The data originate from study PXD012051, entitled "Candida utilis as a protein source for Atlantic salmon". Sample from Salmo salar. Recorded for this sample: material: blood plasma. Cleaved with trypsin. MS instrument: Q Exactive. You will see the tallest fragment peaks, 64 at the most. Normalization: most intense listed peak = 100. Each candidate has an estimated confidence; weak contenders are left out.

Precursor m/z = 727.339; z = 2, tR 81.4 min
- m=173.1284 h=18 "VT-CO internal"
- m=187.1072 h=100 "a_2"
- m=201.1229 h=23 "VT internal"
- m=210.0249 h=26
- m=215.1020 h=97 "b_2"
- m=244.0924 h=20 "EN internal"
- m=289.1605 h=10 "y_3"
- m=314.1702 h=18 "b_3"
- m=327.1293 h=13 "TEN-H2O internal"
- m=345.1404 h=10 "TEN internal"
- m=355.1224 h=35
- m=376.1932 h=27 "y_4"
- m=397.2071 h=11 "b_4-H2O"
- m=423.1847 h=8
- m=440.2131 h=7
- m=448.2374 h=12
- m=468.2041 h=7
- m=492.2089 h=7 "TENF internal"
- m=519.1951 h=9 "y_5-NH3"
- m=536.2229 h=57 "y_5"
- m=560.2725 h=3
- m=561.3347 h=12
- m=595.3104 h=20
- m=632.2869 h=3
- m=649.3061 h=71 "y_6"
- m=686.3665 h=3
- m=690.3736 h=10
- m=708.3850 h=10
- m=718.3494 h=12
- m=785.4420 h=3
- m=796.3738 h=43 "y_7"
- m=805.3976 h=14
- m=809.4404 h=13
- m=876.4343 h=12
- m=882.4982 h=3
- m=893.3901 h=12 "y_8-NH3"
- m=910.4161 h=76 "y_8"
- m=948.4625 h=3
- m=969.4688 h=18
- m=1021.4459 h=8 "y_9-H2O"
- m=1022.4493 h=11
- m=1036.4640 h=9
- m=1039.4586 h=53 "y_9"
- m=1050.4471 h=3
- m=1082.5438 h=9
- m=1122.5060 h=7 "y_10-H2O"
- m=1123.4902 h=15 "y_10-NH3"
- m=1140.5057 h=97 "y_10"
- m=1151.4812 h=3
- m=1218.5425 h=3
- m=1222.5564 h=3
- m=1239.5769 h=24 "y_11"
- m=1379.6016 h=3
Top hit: DVVTENFLC(+57.02)SGGR
Confidence: high, 99%
Modifications: carbamidomethylation on C9 | Formula: C60H96N18O22S | Theoretical neutral mass: 1452.6667 Da | Explained intensity: 75% | Taxon: Salmo salar | Neutral mass: 1452.663 Da | Order not fixed by the main ion series: D1-V2, G11-R13